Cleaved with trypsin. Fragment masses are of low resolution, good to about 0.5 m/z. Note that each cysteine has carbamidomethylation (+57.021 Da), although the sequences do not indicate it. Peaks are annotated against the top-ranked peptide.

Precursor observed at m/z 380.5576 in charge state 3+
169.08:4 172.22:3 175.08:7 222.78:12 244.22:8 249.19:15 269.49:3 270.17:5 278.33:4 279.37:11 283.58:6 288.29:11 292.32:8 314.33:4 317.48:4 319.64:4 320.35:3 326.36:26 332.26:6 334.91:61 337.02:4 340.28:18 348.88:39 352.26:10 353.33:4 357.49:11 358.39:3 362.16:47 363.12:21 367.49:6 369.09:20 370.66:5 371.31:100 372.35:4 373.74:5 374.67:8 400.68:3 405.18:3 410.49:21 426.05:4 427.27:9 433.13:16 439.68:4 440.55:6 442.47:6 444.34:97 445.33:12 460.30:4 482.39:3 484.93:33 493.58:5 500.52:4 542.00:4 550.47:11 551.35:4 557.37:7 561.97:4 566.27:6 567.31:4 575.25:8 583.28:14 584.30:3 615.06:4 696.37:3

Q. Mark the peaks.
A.
244.22 → y2
357.49 → y3
444.34 → y4
222.78 → y4²⁺
557.37 → y5
279.37 → y5²⁺
484.93 → y8²⁺
172.22 → b2
583.28 → b5
696.37 → b6
348.88 → b6²⁺
427.27 → y4-NH3
358.39 → y3 isotope
445.33 → y4 isotope
584.30 → b5 isotope

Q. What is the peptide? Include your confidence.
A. GNKPWISLPK [secure]

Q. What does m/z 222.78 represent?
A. The ion at m/z 222.78 is y4²⁺, corresponding to the last 4 residues (SLPK), charge 2+.